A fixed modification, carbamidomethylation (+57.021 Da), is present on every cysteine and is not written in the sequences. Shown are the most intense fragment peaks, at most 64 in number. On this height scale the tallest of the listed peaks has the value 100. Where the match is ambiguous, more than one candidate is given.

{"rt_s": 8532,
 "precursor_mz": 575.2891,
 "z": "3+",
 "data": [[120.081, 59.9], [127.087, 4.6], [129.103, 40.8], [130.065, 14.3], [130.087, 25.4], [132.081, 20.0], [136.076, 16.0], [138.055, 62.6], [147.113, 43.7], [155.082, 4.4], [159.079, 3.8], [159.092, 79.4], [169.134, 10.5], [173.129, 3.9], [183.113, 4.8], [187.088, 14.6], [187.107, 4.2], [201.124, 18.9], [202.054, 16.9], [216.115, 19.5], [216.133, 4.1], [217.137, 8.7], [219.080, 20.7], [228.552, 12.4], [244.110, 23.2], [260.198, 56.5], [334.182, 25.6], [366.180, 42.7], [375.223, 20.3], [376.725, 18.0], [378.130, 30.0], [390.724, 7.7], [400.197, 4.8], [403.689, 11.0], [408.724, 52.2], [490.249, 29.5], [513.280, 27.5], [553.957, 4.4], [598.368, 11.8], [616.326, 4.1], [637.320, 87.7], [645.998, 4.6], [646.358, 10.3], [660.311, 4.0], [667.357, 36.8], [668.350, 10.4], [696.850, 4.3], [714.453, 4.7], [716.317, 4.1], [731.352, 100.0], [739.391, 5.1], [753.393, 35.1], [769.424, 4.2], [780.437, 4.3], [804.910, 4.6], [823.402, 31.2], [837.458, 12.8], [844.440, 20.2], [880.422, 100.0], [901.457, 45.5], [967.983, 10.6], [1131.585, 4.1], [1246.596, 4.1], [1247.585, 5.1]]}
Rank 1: AM[Oxidation]LRQDIGWFDDLK, very high
Precursor error: +3.2 ppm | Intensity explained: 71% | Bonds covered: 11 of 13 | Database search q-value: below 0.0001 | Protein's organism: Mus musculus | Measured neutral mass: 1722.845 Da | Stretches of unproven order: A1-M2, R4-Q5
Marked peaks:
  731.352 b6+
  880.422 y7+
  637.320 y5+
  159.092 imm W
  120.081 imm F
  260.198 y2+
  901.457 b8+
  147.113 y1+
  366.180 b6++
  129.103 y1-H2O+
  667.357 b6-CH4SO+
  753.393 y12++
  823.402 y6+
  378.130 internal-FDD
  490.249 y4+
  513.280 internal-LRQD
  130.087 y1-NH3+
  244.110 internal-GW
  219.080 b2+
  375.223 y3+
  844.440 b7+
  216.115 internal-GW-CO
  837.458 b8-CH4SO+
  403.689 y6-NH3++
  400.197 internal-RQD
  155.082 b2-CH4SO+
  553.957 parent-CH4SO+++
  780.437 b7-CH4SO+
  696.850 y11++
  616.326 b5+

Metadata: Sampled organism(s): Mus musculus. Sample conditions: material: primary hepatocytes; genotype: liver-specific Cluh knockout. The proteins had been digested by trypsin. These are HCD spectra acquired on Q Exactive.